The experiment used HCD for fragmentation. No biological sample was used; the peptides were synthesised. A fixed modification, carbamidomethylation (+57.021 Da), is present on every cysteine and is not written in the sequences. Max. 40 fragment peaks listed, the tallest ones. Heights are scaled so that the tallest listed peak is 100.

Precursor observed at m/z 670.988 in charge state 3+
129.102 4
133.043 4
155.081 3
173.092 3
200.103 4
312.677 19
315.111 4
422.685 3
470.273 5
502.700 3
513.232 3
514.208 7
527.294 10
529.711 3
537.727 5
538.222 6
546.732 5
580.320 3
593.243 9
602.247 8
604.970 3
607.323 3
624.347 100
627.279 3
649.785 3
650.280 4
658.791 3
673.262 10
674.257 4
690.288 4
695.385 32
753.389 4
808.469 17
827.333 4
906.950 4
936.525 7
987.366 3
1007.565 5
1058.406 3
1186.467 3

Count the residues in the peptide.
The peptide is 19 residues long.

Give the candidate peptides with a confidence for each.
QGSKECPGCAQLAPGPTPR
Probability correct: 0.99

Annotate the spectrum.
470.27 [y4+]; 527.29 [y5+]; 624.35 [y6+]; 312.68 [y6++]; 695.39 [y7+]; 808.47 [y8+]; 936.53 [y9+]; 1007.57 [y10+]; 690.29 [b6+]; 422.69 [b8++]; 502.70 [b9++]; 538.22 [b10++]; 602.25 [b11++]; 658.79 [b12++]; 607.32 [y6-NH3+]; 513.23 [b5-NH3+]; 673.26 [b6-NH3+]; 827.33 [b8-NH3+]; 987.37 [b9-NH3+]; 1058.41 [b10-NH3+]; 529.71 [b10-NH3++]; 1186.47 [b11-NH3+]; 593.24 [b11-H2O++]; 649.79 [b12-H2O++]; 650.28 [b12-NH3++]; 155.08 [int. PG]; 200.10 [int. AQ]; 315.11 [int. CPG]; 514.21 [int. PGCAQ]; 133.04 [immonium C(cam)]

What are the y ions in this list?
y4, y5, y6, y7, y8, y9 and y10.

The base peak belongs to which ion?
The ion at m/z 624.347 is y6+, corresponding to the last 6 residues (PGPTPR), charge 1+.

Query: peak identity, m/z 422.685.
m/z 422.685 is labelled b8++, which refers to the first 8 residues (QGSKECPG), charge 2+.

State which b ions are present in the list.
b6, b8, b9, b10, b11 and b12.